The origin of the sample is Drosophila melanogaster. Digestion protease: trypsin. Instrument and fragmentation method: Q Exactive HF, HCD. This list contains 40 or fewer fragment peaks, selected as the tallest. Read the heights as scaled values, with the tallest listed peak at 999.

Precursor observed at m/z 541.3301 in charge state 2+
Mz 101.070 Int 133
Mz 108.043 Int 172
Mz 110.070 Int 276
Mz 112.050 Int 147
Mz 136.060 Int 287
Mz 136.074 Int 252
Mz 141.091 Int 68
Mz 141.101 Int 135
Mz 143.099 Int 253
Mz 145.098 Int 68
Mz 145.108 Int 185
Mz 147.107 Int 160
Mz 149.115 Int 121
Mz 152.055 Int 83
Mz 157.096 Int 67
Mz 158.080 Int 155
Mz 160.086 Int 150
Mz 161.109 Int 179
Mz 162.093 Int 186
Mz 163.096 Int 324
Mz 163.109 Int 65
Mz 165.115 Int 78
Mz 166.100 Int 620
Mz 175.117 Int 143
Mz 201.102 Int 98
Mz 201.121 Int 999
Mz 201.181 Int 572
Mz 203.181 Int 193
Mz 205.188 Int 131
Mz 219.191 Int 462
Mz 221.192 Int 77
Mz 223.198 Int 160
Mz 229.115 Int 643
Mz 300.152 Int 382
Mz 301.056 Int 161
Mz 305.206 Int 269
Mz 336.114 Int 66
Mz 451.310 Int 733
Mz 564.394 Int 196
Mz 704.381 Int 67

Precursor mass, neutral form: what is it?
1080.646 Da, i.e. (m/z − 1.00728) × 2.

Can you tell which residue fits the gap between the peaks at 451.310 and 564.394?
For a gap of 113.084, the match is leucine or isoleucine (L/I), with residue mass 113.084.

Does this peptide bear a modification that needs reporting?
Yes (an iTRAQ 8-plex tag on K7).

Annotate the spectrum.
451.31 -> y1 +K[iTRAQ8plex], 564.39 -> y2 +I, 229.12 -> b2 +DI, 300.15 -> b3 +A, 201.12 -> a2

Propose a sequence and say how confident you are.
DIAAFIK[iTRAQ8plex] (0.90)